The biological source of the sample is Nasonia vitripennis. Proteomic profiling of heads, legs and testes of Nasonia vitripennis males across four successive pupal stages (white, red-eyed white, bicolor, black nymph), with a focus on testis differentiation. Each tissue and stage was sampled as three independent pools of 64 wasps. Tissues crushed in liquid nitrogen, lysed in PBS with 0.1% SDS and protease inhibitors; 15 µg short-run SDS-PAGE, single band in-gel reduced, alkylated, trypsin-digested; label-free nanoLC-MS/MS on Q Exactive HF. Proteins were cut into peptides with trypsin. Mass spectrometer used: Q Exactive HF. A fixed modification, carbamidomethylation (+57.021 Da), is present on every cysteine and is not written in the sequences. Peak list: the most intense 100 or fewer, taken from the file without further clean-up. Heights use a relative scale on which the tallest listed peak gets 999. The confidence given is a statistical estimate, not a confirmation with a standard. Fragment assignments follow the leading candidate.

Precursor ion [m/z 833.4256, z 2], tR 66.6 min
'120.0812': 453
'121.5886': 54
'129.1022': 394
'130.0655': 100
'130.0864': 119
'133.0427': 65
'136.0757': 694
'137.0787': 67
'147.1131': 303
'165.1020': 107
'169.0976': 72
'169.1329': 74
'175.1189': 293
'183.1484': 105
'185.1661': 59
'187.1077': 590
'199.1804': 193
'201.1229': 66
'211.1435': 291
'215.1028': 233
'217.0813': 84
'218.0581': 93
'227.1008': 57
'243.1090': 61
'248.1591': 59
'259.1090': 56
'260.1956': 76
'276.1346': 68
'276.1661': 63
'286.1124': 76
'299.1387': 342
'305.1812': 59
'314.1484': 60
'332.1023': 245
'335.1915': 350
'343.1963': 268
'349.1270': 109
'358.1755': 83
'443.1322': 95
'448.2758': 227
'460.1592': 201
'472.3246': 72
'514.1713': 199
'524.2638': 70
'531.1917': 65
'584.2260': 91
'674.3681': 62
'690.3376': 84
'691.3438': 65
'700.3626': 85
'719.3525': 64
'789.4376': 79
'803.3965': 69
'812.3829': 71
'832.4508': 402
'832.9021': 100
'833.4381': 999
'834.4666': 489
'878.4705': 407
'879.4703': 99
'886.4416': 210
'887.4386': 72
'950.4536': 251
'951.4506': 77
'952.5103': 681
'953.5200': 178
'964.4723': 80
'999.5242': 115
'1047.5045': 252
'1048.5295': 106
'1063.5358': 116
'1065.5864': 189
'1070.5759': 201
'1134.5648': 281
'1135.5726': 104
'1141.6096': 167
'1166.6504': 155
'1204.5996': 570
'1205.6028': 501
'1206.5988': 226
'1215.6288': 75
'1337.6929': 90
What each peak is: 129.1022 is y1-H2O; 130.0864 is y1-NH3; 136.0757 is immonium Y; 137.0787 is immonium Y 13C; 147.1131 is y1; 187.1077 is a2; 215.1028 is b2; 248.1591 is y2; 286.1124 is int(NGN); 335.1915 is y3; 448.2758 is y4; 584.2260 is b6-NH3; 789.4376 is y7; 952.5103 is y8; 953.5200 is y8 13C; 1065.5864 is y9; 1166.6504 is y10; 1337.6929 is y12
Peptide: DVNGNTIYNQVLSTK [firm]
PTMs: none
Precursor mass error: -0.2 ppm
Cleavages seen: 10 of 14
Taxon: Nasonia vitripennis